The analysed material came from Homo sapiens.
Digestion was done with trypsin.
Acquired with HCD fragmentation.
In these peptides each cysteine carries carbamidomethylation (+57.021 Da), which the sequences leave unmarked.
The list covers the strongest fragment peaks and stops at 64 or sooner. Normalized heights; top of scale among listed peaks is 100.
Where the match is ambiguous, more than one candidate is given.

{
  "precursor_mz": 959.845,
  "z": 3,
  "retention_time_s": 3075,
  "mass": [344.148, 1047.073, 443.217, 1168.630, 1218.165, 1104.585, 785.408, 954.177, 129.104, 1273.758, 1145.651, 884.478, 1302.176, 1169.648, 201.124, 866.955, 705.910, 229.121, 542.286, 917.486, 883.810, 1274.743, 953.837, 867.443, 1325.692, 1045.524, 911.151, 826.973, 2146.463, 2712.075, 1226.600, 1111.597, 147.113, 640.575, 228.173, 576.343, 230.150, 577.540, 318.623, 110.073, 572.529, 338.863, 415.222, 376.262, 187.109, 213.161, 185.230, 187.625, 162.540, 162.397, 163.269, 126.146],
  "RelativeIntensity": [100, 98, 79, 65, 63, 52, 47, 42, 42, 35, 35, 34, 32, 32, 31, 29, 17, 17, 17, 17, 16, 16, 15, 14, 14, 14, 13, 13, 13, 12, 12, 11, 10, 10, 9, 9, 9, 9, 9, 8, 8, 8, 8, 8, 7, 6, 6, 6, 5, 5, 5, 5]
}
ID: DIDVVKDPVEDELHKEVEVIEATKK - high, 99%
Modifications: none
Monoisotopic mass: 2876.5019 Da
Explained intensity: 79%
Bond coverage: 16 of 24
Residues the ladder does not order: D1-I2, P8-E10, E12-L13, E16-E18, V19-I20, E21-A22
Fragment ions:
| m/z | ion |
|---|---|
| 110.073 | Imm-H |
| 129.104 | y1-H2O |
| 147.113 | y1 |
| 201.124 | a2 |
| 213.161 | VI internal |
| 228.173 | VK internal |
| 229.121 | b2 |
| 344.148 | b3 |
| 376.262 | y3 |
| 415.222 | a4 |
| 443.217 | b4 |
| 542.286 | b5 |
| 576.343 | y5 |
| 705.910 | y12++ |
| 785.408 | b7 |
| 826.973 | y14++ |
| 866.955 | b15++ |
| 883.810 | y23+++ |
| 884.478 | y15++ |
| 953.837 | precursor-H2O+++ |
| 954.177 | precursor-NH3+++ |
| 1045.524 | b18++ |
| 1047.073 | y18++ |
| 1104.585 | y19++ |
| 1145.651 | y10 |
| 1168.630 | y20++ |
| 1218.165 | y21++ |
| 1273.758 | y11 |
| 1302.176 | b23++ |